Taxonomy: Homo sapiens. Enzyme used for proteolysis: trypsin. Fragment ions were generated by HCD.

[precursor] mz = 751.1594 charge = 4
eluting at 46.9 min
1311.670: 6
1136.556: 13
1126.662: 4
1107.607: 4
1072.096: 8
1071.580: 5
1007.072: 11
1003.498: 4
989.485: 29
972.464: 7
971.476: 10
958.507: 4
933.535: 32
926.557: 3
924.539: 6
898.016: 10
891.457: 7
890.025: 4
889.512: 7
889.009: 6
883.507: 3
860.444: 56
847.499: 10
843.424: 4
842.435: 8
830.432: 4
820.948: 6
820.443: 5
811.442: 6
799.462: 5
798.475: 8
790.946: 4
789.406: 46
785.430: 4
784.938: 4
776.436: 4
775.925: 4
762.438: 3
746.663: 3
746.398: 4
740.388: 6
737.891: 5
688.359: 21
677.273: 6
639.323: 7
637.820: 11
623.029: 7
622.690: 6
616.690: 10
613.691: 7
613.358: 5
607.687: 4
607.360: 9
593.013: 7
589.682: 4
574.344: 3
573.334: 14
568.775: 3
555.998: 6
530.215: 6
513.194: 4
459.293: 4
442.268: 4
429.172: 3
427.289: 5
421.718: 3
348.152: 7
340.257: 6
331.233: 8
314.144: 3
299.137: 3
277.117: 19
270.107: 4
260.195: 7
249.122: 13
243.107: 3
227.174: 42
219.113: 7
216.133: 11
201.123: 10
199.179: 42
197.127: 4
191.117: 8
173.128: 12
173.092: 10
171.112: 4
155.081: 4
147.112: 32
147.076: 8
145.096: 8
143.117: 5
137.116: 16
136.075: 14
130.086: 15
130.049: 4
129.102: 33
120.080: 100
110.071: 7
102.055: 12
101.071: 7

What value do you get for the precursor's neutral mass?
With 1.00728 as the proton mass, (m/z − 1.00728) × 4 = 3000.608 Da.

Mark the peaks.
147.11 [y1], 260.20 [y2], 331.23 [y3], 459.29 [y4], 573.33 [y5], 688.36 [y6], 789.41 [y7], 860.44 [y8], 989.49 [y9], 1136.56 [y10], 568.78 [y10++], 227.17 [b2], 340.26 [b3], 427.29 [b4], 798.48 [b8], 926.56 [b9], 1126.66 [b11], 762.44 [b15++], 790.95 [b16++], 847.50 [b17++], 898.02 [b18++], 933.54 [b19++], 622.69 [b19+++], 1007.07 [b20++], 1071.58 [b21++], 129.10 [y1-H2O], 130.09 [y1-NH3], 442.27 [y4-NH3], 842.44 [y8-H2O], 843.42 [y8-NH3], 421.72 [y8-H2O++], 971.48 [y9-H2O], 972.46 [y9-NH3], 889.01 [b18-H2O++], 889.51 [b18-NH3++], 924.54 [b19-H2O++], 199.18 [a2], 746.66 [parent-H2O++++], 143.12 [internal-GL-CO], 145.10 [internal-TA-CO], 155.08 [internal-GP], 171.11 [internal-GL], 173.09 [internal-TA], 173.13 [internal-LS-CO], 191.12 [internal-AF-CO], 201.12 [internal-LS], 216.13 [internal-SK], 219.11 [internal-AF], 243.11 [internal-NQ], 249.12 [internal-FE-CO], 270.11 [internal-GPD], 277.12 [internal-FE], 314.14 [internal-NQA], 348.15 [internal-AFE], 429.17 [internal-DNQA], 101.07 [Q immonium], 102.06 [E immonium], 120.08 [F immonium], 623.03 [b19+++ isotope]

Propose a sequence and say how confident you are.
LLLSKGADKTVKGPDGLTAFEATDNQAIK
Match confidence: confident, 99%
Alternatives: none found

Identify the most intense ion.
For m/z 120.080, the assignment is F immonium: the immonium ion of phenylalanine.

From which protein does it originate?
Myotrophin (MTPN, P58546), residues 86 to 114.

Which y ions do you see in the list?
y1, y2, y3, y4, y5, y6, y7, y8, y9 and y10.

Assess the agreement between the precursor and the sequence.
Error in ppm: -1.6 (calculated m/z 751.1606).